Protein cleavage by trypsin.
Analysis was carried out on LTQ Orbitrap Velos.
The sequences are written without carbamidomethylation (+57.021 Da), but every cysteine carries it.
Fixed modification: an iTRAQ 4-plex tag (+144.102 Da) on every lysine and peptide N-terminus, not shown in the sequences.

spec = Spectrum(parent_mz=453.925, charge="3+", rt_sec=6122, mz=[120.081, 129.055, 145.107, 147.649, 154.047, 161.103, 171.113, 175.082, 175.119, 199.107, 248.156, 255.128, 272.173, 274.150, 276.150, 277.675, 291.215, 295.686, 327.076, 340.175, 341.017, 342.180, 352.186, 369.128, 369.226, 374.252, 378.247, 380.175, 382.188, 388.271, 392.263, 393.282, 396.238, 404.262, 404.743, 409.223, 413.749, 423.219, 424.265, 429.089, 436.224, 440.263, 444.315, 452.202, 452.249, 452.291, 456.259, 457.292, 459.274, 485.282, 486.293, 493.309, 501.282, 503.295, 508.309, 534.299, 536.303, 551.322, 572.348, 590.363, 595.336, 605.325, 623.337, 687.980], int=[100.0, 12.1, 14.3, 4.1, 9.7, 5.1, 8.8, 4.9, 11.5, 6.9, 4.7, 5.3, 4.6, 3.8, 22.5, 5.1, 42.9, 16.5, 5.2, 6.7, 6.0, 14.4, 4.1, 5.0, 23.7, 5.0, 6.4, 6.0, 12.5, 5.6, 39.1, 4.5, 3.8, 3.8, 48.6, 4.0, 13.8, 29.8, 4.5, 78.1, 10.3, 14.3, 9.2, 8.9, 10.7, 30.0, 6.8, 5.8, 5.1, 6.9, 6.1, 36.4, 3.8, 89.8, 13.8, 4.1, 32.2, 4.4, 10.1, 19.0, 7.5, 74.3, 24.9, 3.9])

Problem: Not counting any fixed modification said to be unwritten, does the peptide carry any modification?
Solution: No, none to report.

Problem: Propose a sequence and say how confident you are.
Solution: MFLSFPTTK
Confidence: firm

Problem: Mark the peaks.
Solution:
imm(F) 120.081
internal PT-CO 171.113
internal PT 199.107
a1 248.156
b1 276.150
y1 291.215
y4²⁺ 295.686
y2-H2O 374.252
y2 392.263
b2 423.219
y3 493.309
a3 508.309
y8-NH3²⁺ 534.299
b3 536.303
y4-H2O 572.348
y4 590.363
b4-H2O 605.325
b4 623.337

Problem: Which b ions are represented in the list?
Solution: b1, b2, b3 and b4.

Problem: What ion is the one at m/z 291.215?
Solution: m/z 291.215 is due to y1, that is, the last residue (K), charge 1+.

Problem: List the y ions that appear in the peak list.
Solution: y1, y2, y3 and y4.